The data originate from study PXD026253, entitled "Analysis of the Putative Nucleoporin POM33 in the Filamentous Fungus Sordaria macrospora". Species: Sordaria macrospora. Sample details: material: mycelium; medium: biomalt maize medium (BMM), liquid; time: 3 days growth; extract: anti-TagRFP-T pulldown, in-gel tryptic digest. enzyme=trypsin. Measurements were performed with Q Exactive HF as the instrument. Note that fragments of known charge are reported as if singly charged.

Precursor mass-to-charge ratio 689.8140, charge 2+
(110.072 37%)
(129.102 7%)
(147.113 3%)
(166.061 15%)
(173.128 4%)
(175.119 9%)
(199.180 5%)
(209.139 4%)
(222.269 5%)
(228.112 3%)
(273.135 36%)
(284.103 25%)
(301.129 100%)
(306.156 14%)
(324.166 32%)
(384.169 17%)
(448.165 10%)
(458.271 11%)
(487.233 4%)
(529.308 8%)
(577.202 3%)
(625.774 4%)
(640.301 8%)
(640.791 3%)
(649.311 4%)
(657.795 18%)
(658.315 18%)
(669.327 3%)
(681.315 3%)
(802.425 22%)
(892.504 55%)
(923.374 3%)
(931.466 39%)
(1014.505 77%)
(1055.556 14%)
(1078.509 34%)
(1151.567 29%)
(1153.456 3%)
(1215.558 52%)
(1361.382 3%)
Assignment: YHM[+15.9949]EIC[+57.0215]APVSR (prob. 0.99)
Modified residues: oxidation on M3 and carbamidomethylation on C6; Formula: C58H91N17O18S2; Mass error: -2.5 ppm; Matched intensity: 65%; Bond coverage: 7 of 10; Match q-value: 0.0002; Source protein: NADPH--cytochrome P450 reductase (cprA, A0A8S9A135); Stretches of unproven order: I5-C6, P8-S10
Ions assigned:
(110.072 37%) H immonium
(129.102 7%) none
(147.113 3%) none
(166.061 15%) none
(173.128 4%) none
(175.119 9%) y(1)
(199.180 5%) none
(209.139 4%) none
(222.269 5%) none
(228.112 3%) none
(273.135 36%) a(2)
(284.103 25%) none
(301.129 100%) b(2)
(306.156 14%) none
(324.166 32%) none
(384.169 17%) b(3)-CH4SO
(448.165 10%) b(3)
(458.271 11%) y(4)
(487.233 4%) none
(529.308 8%) y(5)
(577.202 3%) b(4)
(625.774 4%) none
(640.301 8%) none
(640.791 3%) none
(649.311 4%) none
(657.795 18%) none
(658.315 18%) none
(669.327 3%) none
(681.315 3%) none
(802.425 22%) y(7)
(892.504 55%) none
(923.374 3%) none
(931.466 39%) y(8)
(1014.505 77%) y(9)-CH4SO
(1055.556 14%) none
(1078.509 34%) y(9)
(1151.567 29%) y(10)-CH4SO
(1153.456 3%) none
(1215.558 52%) y(10)
(1361.382 3%) none